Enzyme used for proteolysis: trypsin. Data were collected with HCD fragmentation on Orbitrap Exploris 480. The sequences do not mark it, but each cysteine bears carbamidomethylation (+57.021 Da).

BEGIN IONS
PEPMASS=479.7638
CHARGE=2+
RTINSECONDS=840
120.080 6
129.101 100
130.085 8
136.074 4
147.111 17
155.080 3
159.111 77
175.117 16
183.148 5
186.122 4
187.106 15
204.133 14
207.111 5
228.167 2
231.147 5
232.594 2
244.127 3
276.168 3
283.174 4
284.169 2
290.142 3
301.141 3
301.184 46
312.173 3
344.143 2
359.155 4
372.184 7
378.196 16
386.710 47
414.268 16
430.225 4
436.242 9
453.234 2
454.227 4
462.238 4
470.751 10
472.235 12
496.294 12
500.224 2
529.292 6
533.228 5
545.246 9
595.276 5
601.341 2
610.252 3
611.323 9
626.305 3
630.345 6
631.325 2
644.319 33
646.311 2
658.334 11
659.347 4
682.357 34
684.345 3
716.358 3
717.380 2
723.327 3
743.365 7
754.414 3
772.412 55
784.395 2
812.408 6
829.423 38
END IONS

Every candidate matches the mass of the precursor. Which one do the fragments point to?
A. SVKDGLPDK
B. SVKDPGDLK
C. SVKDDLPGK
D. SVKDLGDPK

C (SVKDDLPGK).

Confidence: 99%
Ions assigned:
y1-18	129.101
y1-17	130.085
y1	147.111
int PG	155.080
a2	159.111
y2-18	186.122
b2	187.106
y2	204.133
int VK	228.167
int KD	244.127
y3-18	283.174
y3	301.184
int DDL	344.143
int KDD	359.155
b7^2	378.196
y7^2	386.710
y4	414.268
b4	430.225
y8^2	436.242
precursor-18^2	470.751
int KDDL	472.235
y5	529.292
b5	545.246
y6-18	626.305
y6	644.319
b6	658.334
y7	772.412
b8	812.408